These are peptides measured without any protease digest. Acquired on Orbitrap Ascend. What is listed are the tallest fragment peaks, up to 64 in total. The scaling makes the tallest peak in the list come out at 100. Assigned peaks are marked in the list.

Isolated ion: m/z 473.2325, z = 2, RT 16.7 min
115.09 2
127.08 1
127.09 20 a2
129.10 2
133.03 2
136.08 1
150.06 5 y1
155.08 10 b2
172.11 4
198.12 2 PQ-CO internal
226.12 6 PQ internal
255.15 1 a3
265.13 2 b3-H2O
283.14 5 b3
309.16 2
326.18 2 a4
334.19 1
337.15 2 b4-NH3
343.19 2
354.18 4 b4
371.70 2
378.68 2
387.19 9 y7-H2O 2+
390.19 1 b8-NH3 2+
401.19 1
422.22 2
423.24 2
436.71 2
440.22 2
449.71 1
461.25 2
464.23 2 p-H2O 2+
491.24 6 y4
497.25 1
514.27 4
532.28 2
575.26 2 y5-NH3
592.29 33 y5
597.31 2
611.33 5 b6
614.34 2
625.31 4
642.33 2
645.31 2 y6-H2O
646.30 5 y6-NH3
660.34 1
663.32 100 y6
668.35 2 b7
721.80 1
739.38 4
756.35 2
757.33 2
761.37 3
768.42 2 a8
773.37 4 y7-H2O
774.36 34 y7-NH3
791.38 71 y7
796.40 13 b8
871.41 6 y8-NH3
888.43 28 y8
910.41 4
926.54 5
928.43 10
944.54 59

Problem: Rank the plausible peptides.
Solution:
#1 GPQATRGQM (prob. 99%)

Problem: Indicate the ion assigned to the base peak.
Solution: Peak at m/z 663.32, assigned y6: the last 6 residues (ATRGQM), charge 1+.

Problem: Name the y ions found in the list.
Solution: y1, y4, y5, y6, y7 and y8.

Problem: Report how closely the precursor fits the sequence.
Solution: Against the calculated m/z of 473.2322, the error is +0.7 ppm.

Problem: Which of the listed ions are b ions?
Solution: b2, b3, b4, b6, b7 and b8.